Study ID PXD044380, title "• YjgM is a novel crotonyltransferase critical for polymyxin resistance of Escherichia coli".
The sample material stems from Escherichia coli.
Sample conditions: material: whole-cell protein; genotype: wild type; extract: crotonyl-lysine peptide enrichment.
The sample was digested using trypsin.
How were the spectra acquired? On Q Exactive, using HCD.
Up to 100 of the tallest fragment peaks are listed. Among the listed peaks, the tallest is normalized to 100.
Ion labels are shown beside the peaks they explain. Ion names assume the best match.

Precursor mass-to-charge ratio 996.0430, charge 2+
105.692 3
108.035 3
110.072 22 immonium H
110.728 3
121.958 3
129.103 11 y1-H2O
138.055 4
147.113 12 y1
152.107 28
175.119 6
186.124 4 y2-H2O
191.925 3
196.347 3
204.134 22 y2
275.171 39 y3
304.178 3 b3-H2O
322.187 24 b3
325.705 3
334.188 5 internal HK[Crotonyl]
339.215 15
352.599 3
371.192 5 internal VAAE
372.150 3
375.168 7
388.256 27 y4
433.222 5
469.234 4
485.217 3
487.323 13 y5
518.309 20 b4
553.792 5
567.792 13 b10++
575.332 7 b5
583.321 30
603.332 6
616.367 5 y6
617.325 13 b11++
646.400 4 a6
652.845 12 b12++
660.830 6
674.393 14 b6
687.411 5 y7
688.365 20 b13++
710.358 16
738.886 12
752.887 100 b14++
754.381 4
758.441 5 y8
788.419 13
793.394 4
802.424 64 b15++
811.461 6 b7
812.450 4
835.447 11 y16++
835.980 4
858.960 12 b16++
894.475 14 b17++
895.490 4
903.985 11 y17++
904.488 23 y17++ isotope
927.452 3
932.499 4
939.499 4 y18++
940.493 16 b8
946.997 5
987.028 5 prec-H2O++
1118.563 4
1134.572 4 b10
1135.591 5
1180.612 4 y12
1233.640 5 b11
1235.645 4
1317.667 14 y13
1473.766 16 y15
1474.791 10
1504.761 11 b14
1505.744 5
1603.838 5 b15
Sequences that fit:
1. LAHK[Crotonyl]GVHEGHVAAEVIAGK	probable, 90%
Molecular formula: C89H143N27O25 | Theoretical neutral mass: 1990.0748 Da | Mass error: -1.7 ppm | Taxon: Escherichia coli | Peptide ends: one end was not made by the enzyme